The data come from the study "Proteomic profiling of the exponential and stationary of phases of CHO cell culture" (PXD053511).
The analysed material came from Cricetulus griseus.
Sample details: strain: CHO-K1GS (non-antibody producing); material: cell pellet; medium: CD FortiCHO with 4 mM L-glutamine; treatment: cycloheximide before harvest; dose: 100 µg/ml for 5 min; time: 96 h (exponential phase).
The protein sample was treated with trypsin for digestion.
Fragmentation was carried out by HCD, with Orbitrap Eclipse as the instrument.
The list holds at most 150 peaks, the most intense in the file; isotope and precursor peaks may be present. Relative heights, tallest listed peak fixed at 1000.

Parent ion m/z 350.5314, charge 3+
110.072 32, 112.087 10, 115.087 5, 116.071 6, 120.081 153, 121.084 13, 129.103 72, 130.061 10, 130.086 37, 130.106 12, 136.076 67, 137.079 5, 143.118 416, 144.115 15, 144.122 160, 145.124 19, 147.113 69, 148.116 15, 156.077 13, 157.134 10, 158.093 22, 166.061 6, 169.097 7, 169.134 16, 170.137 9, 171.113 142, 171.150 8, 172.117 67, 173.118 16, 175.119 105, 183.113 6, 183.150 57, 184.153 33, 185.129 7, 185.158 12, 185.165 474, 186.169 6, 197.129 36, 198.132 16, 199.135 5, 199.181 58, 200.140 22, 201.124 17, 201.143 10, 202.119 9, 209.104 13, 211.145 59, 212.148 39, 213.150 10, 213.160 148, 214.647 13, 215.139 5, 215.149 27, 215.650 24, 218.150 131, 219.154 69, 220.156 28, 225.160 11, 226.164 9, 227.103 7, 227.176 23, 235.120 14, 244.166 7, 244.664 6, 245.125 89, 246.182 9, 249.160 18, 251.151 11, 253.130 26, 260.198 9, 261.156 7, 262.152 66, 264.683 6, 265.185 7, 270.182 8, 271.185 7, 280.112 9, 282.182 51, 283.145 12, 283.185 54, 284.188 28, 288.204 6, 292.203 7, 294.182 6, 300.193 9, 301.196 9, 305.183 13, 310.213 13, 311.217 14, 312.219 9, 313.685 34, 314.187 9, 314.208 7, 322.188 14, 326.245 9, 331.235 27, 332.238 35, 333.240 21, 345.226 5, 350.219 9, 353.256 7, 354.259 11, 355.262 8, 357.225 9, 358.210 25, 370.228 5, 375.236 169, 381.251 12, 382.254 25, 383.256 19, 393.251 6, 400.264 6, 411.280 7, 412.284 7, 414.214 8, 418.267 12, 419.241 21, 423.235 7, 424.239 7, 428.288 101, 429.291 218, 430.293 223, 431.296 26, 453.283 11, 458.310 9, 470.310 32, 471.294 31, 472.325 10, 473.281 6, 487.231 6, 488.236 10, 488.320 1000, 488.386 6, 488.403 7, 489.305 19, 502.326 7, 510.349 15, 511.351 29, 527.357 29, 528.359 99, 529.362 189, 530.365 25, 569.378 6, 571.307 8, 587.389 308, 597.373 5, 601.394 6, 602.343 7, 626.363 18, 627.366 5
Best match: FYIHAIGTK
Probability: 0.90
PTMs: none | Elemental formula: C51H76N12O12 | Error: +1.7 ppm | Observed mass: 1048.572 Da
Fragment annotation:
* 110.072 = immonium H
* 116.071 = y2-17^2+
* 120.081 = immonium F
* 121.084 = immonium F M+1
* 129.103 = y1-18
* 130.086 = y1-17
* 130.106 = y1-18 M+1
* 136.076 = immonium Y
* 137.079 = immonium Y M+1
* 147.113 = y1
* 148.116 = y1 M+1
* 201.124 = y4-17^2+
* 283.145 = a2
* 305.183 = y3
* 313.685 = y6^2+
* 314.187 = y6^2+ M+1
* 370.228 = y7^2+
* 418.267 = y4
* 471.294 = y5-18
* 489.305 = y5
* 626.363 = y6
* 627.366 = y6 M+1